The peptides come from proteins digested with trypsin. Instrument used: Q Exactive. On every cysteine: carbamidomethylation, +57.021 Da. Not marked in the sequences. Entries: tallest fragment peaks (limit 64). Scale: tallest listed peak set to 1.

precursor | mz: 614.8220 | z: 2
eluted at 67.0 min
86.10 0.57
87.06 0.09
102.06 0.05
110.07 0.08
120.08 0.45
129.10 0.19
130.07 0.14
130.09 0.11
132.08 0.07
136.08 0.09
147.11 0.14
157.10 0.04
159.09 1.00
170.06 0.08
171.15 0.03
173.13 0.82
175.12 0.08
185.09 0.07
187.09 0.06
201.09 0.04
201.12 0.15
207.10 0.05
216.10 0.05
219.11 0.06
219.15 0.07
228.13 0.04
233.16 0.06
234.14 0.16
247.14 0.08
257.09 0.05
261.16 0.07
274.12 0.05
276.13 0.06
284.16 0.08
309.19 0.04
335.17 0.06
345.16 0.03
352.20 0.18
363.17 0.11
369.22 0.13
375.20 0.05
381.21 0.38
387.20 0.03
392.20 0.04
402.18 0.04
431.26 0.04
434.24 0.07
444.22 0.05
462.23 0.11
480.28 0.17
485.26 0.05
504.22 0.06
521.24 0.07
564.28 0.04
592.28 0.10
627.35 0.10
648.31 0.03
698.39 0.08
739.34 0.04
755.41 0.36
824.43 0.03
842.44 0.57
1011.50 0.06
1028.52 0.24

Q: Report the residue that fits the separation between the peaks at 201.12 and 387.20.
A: Observed 186.08, residue mass 186.08, matched to tryptophan (W).

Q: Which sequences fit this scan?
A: {"SLWSGAFVFSK": 0.99}

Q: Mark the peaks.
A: 159.09: immonium W, 173.13: a2, 842.44: y8, 86.10: immonium L/I, 120.08: immonium F, 381.21: y3, 755.41: y7, 1028.52: y9, 129.10: y1-H2O, 480.28: y4, 234.14: y2, 201.12: b2, 147.11: y1, 363.17: SGAF internal, 130.09: y1-NH3, 627.35: y5, 698.39: y6, 247.14: FV internal, 219.15: FV-CO internal, 219.11: AF internal, 1011.50: y9-NH3, 276.13: GAF internal, 274.12: WS internal, 375.20: GAFV internal, 216.10: SGA internal, 444.22: LWSG internal, 402.18: WSGA internal, 387.20: b3, 824.43: y8-H2O
Probable co-eluting peptide: TTVFLSDINNFAEMNK, charge 3, m/z 615.30; its peaks: 261.16: y2, 392.20: y3, 521.24: y4, 592.28: y5, 739.34: y6